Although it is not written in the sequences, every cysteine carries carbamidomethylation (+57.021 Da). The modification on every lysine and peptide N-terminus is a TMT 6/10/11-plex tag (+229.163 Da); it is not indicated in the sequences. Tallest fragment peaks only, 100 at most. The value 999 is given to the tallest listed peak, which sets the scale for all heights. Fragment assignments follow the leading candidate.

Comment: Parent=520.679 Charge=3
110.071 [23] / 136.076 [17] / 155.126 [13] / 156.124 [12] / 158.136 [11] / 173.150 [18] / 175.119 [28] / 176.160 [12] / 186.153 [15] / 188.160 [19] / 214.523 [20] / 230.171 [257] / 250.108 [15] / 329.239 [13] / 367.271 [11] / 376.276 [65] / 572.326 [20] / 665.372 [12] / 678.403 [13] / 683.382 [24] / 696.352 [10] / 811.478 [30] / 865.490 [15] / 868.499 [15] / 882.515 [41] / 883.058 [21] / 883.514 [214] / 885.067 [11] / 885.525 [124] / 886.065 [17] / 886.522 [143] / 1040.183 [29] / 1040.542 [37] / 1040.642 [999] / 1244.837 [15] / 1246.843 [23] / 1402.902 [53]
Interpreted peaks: 376.276 = y1, 367.271 = y2++, 329.239 = b1, 110.071 = imm(H), 230.171 = intact tag
Best match: VITFHKK (90%)
PTMs: only the fixed ones
Formula: C66[13C]12H129N14[15N]3O15
Calculated monoisotopic mass: 1559.0168 Da
Share of listed intensity explained: 15%
Bond coverage: 3 of 6
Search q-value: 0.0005
Protein's organism: Homo sapiens
Neutral mass: 1559.015 Da

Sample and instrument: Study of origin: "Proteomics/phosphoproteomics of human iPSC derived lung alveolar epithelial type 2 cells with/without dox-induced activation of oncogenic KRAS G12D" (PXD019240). Derived from Homo sapiens. The sample: strain: iPSC line with NKX2-1 GFP and SFTPC tdTomato reporters; material: iPSC-derived alveolar epithelial type 2 cells; genotype: doxycycline-inducible KRAS G12D in AAVS1; extract: whole proteome; tmt mix: doxycycline vs vehicle. Protein cleavage by trypsin. Measured on Q Exactive HF-X. Note that fragments of known charge are reported as if singly charged.